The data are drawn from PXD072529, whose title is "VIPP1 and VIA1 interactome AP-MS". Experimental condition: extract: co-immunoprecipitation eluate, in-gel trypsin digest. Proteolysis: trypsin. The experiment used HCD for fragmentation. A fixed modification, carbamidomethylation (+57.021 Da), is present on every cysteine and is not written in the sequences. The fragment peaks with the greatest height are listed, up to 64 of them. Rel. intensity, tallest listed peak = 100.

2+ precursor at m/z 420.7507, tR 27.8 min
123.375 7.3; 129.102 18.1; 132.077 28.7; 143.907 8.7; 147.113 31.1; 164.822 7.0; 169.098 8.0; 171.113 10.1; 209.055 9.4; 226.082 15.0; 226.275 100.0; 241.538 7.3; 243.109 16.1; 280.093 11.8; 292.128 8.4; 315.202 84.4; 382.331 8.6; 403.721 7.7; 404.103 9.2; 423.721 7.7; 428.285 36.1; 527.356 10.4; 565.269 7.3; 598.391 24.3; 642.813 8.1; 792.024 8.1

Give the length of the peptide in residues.
Residues: 8.

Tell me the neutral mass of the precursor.
Using (m/z − 1.00728) × 2, the mass is 839.487 Da.

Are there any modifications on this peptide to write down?
No.

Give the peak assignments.
147.11: y1, 315.20: y3, 428.29: y4, 527.36: y5, 598.39: y6, 243.11: b2, 129.10: y1-H2O, 226.08: b2-NH3, 169.10: internal PA, 171.11: internal AV

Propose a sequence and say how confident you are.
{"NQAVLPAK": "very high, 99%"}

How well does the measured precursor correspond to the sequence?
Using the theoretical m/z of 420.7505, one obtains an error of +0.4 ppm.

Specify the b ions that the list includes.
b2.